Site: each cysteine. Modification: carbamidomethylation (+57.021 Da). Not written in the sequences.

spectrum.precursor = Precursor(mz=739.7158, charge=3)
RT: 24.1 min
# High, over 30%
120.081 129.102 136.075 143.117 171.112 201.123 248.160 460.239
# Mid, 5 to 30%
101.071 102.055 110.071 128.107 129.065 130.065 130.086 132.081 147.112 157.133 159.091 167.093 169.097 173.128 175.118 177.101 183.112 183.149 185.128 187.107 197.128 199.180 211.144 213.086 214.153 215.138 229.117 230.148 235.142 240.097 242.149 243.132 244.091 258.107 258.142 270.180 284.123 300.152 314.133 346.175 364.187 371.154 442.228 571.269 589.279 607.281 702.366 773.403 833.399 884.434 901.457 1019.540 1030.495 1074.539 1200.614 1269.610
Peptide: VTYVSPADLAGLEQAIEPDTK
ID confidence: 99%
Mods: none
Formula: C98H157N23O35
Theoretical neutral mass: 2216.1212 Da
Intensity explained: 75%
Bond coverage: 13 of 20
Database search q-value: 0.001
Measured neutral mass: 2216.126 Da
Residues the ladder does not order: V1-T2, V4-D8, L9-A10, P18-D19
Peak labels: imm Q (101.071); imm E (102.055); int. AG (129.065); y1-H2O (129.102); y1-NH3 (130.086); imm Y (136.075); int. GL-CO (143.117); y1 (147.112); int. LA-CO (157.133); int. PA (169.097); int. GL (171.112); a2 (173.128); b2-H2O (183.112); int. LA (185.128); int. VS (187.107); b2 (201.123); int. PD (213.086); int. LE-CO (215.138); int. DL (229.117); y2-H2O (230.148); int. EQ-H2O (240.097); int. LAG (242.149); int. LE (243.132); y2 (248.160); int. EQ (258.107); int. PAD (284.123); int. ADL (300.152); int. PDT (314.133); b3-H2O (346.175); b3 (364.187); int. SPAD (371.154); y4-H2O (442.228); y4 (460.239); y5-H2O (571.269); y5 (589.279); y6 (702.366); y7 (773.403); b8 (833.399); y8-NH3 (884.434); y8 (901.457); y9 (1030.495); b11 (1074.539); y11 (1200.614)

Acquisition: The digesting enzyme was trypsin. Instrument: Q Exactive HF (fragmentation by HCD).